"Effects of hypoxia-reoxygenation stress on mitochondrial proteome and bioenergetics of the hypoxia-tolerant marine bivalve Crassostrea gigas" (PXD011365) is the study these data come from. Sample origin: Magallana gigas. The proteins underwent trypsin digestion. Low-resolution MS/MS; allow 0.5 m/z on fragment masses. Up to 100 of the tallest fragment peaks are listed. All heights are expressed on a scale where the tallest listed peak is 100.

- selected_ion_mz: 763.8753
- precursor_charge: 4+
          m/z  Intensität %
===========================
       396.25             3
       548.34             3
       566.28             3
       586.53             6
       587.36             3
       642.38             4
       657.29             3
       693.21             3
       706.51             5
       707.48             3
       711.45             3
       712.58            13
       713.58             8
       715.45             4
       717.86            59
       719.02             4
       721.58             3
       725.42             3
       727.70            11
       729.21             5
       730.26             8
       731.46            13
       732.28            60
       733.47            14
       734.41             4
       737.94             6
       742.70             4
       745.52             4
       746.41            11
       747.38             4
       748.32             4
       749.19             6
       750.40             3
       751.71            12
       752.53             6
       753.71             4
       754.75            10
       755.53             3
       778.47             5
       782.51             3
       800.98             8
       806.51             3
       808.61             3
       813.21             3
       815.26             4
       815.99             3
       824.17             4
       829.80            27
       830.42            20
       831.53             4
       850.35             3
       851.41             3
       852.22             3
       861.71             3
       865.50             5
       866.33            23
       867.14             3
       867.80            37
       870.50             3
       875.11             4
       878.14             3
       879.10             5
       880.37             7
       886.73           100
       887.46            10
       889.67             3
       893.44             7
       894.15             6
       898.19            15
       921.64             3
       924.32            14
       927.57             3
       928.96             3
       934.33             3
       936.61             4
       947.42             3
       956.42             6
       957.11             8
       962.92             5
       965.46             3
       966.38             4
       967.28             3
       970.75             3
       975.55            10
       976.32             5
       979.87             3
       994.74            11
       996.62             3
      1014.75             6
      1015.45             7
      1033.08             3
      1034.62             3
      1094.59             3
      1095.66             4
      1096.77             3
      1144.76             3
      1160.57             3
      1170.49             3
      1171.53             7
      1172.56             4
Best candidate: AGGPLGLSIVGGSDHSSHPFGMEEPGVFVSK
Confidence: 99%
Modified residues: none
Intensity explained: 29%
Cleavages seen: 8 of 30
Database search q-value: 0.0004
Organism: Magallana gigas
Marked peaks: 396.25 is b5+ | 566.28 is b7+ | 712.58 is y13++ | 731.46 is b23+++ | 800.98 is y23+++ | 829.80 is y24+++ | 865.50 is b10+ | 867.80 is y16++ or y25+++ | 886.73 is y26+++ | 924.32 is y27+++ | 975.55 is y29+++